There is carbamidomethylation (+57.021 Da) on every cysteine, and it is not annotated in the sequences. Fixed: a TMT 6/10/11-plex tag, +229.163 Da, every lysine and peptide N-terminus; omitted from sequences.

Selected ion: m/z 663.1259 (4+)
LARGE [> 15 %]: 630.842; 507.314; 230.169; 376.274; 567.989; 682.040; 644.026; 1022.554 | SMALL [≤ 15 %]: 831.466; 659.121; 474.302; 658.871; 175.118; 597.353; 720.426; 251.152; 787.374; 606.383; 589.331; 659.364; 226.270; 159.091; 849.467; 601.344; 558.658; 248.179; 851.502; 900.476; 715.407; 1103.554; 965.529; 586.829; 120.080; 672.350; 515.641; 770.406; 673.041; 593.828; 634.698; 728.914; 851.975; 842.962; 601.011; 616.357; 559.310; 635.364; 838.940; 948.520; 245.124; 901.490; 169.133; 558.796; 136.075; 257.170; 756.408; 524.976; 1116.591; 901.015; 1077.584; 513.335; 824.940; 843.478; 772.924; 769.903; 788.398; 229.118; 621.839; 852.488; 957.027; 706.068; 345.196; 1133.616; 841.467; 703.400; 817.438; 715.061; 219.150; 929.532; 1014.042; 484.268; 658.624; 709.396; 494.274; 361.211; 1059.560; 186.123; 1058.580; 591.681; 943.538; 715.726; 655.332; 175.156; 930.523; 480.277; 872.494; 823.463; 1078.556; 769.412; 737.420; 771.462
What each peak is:
- 120.080: F immonium
- 229.118: int. VE
- 230.169: intact tag
- 251.152: b2 2+
- 345.196: b1
- 376.274: y1
- 484.268: b2-NH3
- 494.274: b6 2+
- 507.314: y2
- 524.976: b9 3+
- 558.796: b7 2+
- 567.989: b10 3+
- 597.353: b3-NH3
- 601.011: b11 3+
- 601.344: b11 3+ isotope
- 606.383: y3
- 644.026: b12 3+
- 658.624: prec-H2O 4+
- 658.871: prec-NH3 4+
- 659.121: prec-NH3 4+ isotope
- 682.040: b13 3+
- 703.400: y4-NH3
- 715.061: b14 3+
- 720.426: y4
- 728.914: b8-NH3 2+
- 737.420: b8 2+
- 823.463: y10-NH3 2+
- 841.467: b5-NH3
- 842.962: b10-NH3 2+
- 849.467: y5
- 901.015: b11 2+
- 930.523: y6-H2O
- 957.027: b12-NH3 2+
- 965.529: b12 2+
- 1014.042: b13-NH3 2+
- 1022.554: b13 2+
- 1059.560: y7-H2O
- 1077.584: y7
- 1116.591: b7
Peptide call: DRLPFEEKVEVENVMK, probability 0.99
Elemental formula: C110[13C]12H200N25[15N]3O34S
Monoisotopic mass: 2648.4816 Da
Precursor error: -2.7 ppm
Matched intensity: 48%
Cleavages seen: 12 of 15
Measured neutral mass: 2648.474 Da
Stretches of unproven order: L3-E6

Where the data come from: The sample derives from Homo sapiens. Sample details: strain: SaOS-2; material: osteosarcoma cells; tmt mix: MST4 overexpression and empty vector control, three replicates each. The protease here was trypsin. Fragmentation: HCD; instrument: Orbitrap Fusion.